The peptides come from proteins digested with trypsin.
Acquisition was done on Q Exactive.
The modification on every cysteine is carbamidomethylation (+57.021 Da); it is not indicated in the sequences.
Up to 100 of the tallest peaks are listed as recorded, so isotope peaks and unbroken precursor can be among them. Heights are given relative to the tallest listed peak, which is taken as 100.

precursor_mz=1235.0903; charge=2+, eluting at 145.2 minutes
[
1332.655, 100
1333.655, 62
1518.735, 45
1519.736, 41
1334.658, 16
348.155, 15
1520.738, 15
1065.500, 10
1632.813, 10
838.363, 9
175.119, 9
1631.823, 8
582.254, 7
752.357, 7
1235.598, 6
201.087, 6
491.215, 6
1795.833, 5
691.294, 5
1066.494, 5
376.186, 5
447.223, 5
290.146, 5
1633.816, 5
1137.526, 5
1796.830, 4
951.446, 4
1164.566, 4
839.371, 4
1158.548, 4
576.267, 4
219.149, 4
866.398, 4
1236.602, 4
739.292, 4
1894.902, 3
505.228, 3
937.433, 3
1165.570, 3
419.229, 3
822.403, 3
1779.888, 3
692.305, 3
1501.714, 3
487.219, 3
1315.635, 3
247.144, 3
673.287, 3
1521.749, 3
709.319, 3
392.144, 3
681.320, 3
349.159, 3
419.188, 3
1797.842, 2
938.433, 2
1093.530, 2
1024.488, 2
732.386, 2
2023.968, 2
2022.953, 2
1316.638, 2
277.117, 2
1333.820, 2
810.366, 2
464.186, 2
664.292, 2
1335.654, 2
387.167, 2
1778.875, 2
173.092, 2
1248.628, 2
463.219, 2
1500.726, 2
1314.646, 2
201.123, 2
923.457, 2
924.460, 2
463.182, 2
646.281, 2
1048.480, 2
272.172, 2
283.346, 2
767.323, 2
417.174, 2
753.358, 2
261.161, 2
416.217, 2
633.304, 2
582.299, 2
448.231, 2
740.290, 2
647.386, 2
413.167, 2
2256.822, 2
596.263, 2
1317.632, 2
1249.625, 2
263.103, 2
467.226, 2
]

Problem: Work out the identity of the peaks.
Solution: 175.119 -> y1 | 290.146 -> y2 | 419.188 -> y3 | 582.254 -> y4 | 681.320 -> y5 | 752.357 -> y6 | 866.398 -> y7 | 937.433 -> y8 | 1065.500 -> y9 | 1164.566 -> y10 | 1332.655 -> y12 | 1518.735 -> y13 | 1631.823 -> y14 | 1778.875 -> y15 | 2022.953 -> y17 | 201.087 -> b2 | 348.155 -> b3 | 447.223 -> b4 | 576.267 -> b5 | 691.294 -> b6 | 838.363 -> b7 | 951.446 -> b8 | 1137.526 -> b9 | 664.292 -> y5-NH3 | 1314.646 -> y12-H2O | 1315.635 -> y12-NH3 | 1500.726 -> y13-H2O | 1501.714 -> y13-NH3 | 673.287 -> b6-H2O | 173.092 -> a2 | 419.229 -> a4 | 810.366 -> a7 | 923.457 -> a8 | 219.149 -> internal FV-CO | 247.144 -> internal FV | 261.161 -> internal FI | 263.103 -> internal DF | 277.117 -> internal EF | 376.186 -> internal EFV | 392.144 -> internal EDF | 463.219 -> internal AVYE | 491.215 -> internal FVED | 505.228 -> internal EFVE | 349.159 -> b3 iso1 | 448.231 -> b4 iso1 | 753.358 -> y6 iso1 | 839.371 -> b7 iso1 | 924.460 -> a8 iso1 | 938.433 -> y8 iso1 | 1066.494 -> y9 iso1 | 1165.570 -> y10 iso1 | 1316.638 -> y12-NH3 iso1 | 1317.632 -> y12-NH3 iso2 | 1333.655 -> y12 iso1 | 1334.658 -> y12 iso2 | 1335.654 -> y12 iso3 | 1519.736 -> y13 iso1 | 1520.738 -> y13 iso2 | 1521.749 -> y13 iso3 | 1632.813 -> y14 iso1 | 1633.816 -> y14 iso2 | 1779.888 -> y15 iso1 | 2023.968 -> y17 iso1

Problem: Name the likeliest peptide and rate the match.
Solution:
- AEFVEDFIWPAVQANAVYEDR | 0.99

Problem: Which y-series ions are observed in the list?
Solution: y1, y2, y3, y4, y5, y6, y7, y8, y9, y10, y12, y13, y14, y15 and y17.

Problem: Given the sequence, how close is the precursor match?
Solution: The calculated m/z comes out at 1235.0897, for an error of +0.5 ppm.

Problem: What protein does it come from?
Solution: Argininosuccinate synthase (ass1, A0A8P4GB59), residues 65 to 85 (shared; other genes: 1).